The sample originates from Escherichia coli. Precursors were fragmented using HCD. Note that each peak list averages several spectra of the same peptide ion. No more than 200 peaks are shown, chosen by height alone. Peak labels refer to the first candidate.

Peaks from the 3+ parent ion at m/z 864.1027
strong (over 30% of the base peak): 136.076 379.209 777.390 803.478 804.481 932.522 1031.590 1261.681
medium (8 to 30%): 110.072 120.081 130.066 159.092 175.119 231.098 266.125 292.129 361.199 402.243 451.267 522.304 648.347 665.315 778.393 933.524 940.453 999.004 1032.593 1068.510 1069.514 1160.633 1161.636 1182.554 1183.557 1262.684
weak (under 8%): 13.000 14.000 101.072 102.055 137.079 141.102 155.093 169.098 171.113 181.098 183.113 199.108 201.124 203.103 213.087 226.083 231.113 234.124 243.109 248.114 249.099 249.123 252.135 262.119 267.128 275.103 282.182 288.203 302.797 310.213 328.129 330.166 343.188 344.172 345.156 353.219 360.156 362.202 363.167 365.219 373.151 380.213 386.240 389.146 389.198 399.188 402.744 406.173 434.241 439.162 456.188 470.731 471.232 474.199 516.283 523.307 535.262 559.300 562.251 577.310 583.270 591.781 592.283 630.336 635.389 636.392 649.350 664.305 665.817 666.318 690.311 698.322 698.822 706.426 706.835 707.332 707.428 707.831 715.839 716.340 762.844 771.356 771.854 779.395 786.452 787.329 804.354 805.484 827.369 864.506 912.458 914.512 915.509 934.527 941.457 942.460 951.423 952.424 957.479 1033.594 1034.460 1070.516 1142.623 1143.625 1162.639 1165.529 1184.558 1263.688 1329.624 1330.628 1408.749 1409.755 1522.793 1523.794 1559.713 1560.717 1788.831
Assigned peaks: 175.12 [y1]; 288.20 [y2]; 451.27 [y3]; 522.30 [y4]; 635.39 [y5]; 706.43 [y6]; 803.48 [y7]; 402.24 [y7²⁺]; 932.52 [y8]; 1031.59 [y9]; 1160.63 [y10]; 1261.68 [y11]; 1408.75 [y12]; 1522.79 [y13]; 266.13 [b2]; 379.21 [b3]; 577.31 [b5]; 648.35 [b6]; 777.39 [b7]; 389.20 [b7²⁺]; 940.45 [b8]; 470.73 [b8²⁺]; 1068.51 [b9]; 1182.55 [b10]; 591.78 [b10²⁺]; 1329.62 [b11]; 665.32 [b11²⁺]; 715.84 [b12²⁺]; 1559.71 [b13]; 434.24 [y3-NH3]; 786.45 [y7-NH3]; 914.51 [y8-H2O]; 1142.62 [y10-H2O]; 248.11 [b2-H2O]; 249.10 [b2-NH3]; 361.20 [b3-H2O]; 559.30 [b5-H2O]; 630.34 [b6-H2O]; 1165.53 [b10-NH3]; 583.27 [b10-NH3²⁺]; 706.84 [b12-H2O²⁺]; 707.33 [b12-NH3²⁺]; 771.36 [b13-H2O²⁺]; 912.46 [a8]; 141.10 [int(PA-CO)]; 169.10 [int(PA)]; 171.11 [int(PT-CO)]; 181.10 [int(PT-H2O)]; 199.11 [int(PT)]; 203.10 [int(TE-CO)]; 213.09 [int(TE-H2O)]; 231.10 [int(TE)]; 231.11 [int(FT-H2O)]; 234.12 [int(NF-CO)]; 243.11 [int(QN)]; 249.12 [int(FT)]; 262.12 [int(NF)]; 282.18 [int(PAL)]; 292.13 [int(YQ)]; 330.17 [int(TEV)]; 345.16 [int(NFT-H2O)]; 353.22 [int(PALA)]; 363.17 [int(NFT)]; 399.19 [int(PTAE)]; 406.17 [int(YQN)]; 516.28 [int(PALAY)]; 562.25 [int(PTAEY)]; 690.31 [int(PTAEYQ)]; 101.07 [Q immonium]; 102.06 [E immonium]; 110.07 [H immonium]; 120.08 [F immonium]; 136.08 [Y immonium]; 137.08 [Y immonium isotope]; 267.13 [b2 isotope]; 362.20 [b3-H2O isotope]; 380.21 [b3 isotope]; 402.74 [y7²⁺ isotope]; 471.23 [b8²⁺ isotope]; 523.31 [y4 isotope]; 592.28 [b10²⁺ isotope]; 636.39 [y5 isotope]; 649.35 [b6 isotope]; 665.82 [b11²⁺ isotope]; 666.32 [b11²⁺ 2nd isotope]; 707.43 [y6 isotope]; 707.83 [b12-NH3²⁺ isotope]; 716.34 [b12²⁺ isotope]; 771.85 [b13-H2O²⁺ isotope]; 778.39 [b7 isotope]; 779.40 [b7 2nd isotope]; 804.48 [y7 isotope]; 805.48 [y7 2nd isotope]; 915.51 [y8-H2O isotope]; 933.52 [y8 isotope]; 934.53 [y8 2nd isotope]; 941.46 [b8 isotope]; 942.46 [b8 2nd isotope]; 1032.59 [y9 isotope]; 1033.59 [y9 2nd isotope]; 1069.51 [b9 isotope]; 1070.52 [b9 2nd isotope]; 1143.63 [y10-H2O isotope]; 1161.64 [y10 isotope]; 1162.64 [y10 2nd isotope]; 1183.56 [b10 isotope]; 1184.56 [b10 2nd isotope]; 1262.68 [y11 isotope]; 1263.69 [y11 2nd isotope]; 1330.63 [b11 isotope]; 1409.76 [y12 isotope]; 1523.79 [y13 isotope]; 1560.72 [b13 isotope]
Peptide call: HQIPTAEYQNFTEVEPALAYLR
Certainty: confident
Mods: none | Chemical formula: C118H176N30O36 | Monoisotopic mass: 2589.2864 Da | Cleavages seen: 19 of 21 | Order taken from the database: H1-Q2, P4-T5